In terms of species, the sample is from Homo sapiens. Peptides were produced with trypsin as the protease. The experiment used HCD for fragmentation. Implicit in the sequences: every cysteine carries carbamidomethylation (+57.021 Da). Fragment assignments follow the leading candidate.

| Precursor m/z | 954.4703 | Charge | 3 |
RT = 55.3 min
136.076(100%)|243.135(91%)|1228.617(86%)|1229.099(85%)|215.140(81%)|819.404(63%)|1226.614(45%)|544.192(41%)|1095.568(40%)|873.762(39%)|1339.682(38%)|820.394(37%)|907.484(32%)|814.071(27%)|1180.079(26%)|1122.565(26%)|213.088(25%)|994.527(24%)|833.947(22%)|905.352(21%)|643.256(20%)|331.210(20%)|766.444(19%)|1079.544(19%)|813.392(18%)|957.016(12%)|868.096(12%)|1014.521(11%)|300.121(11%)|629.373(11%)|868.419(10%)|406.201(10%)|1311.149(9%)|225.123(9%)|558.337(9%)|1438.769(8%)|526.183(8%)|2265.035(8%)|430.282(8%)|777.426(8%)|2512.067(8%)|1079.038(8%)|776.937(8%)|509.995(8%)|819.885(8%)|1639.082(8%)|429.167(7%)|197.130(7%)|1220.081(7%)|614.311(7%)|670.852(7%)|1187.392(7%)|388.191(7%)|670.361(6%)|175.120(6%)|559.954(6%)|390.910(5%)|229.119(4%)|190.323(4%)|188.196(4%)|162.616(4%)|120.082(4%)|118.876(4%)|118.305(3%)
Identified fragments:
175.120: y1
331.210: y3
430.282: y4
558.337: y5
629.373: y6
766.444: y7
994.527: y9
1095.568: y10
1226.614: y11
1339.682: y12
670.361: y12^2
1438.769: y13
833.947: y15^2
907.484: y16^2
957.016: y17^2
1014.521: y18^2
1079.038: y19^2
1122.565: y20^2
1180.079: y21^2
1228.617: y22^2
819.404: y22^3
873.762: y23^3
243.135: b2
406.201: b3
1220.081: y22-17^2
225.123: b2-18
388.191: b3-18
215.140: a2
213.088: int. PD
229.119: int. DI
300.121: int. PDS
429.167: int. PDSE
544.192: int. PDSED
120.082: imm. F
136.076: imm. Y
1079.544: y19^2 M+1
Best hit: ELYPDSEDVFDIVLMTNNHAQVGVR
Conf.: 99%
Mods: none; Protein match: Cytosolic 5'-nucleotidase 1A (NT5C1A, Q9BXI3); Location: 112-136; Measured neutral mass: 2860.389 Da; Order not fixed by the main ion series: E1-L2, D11-I12, G23-V24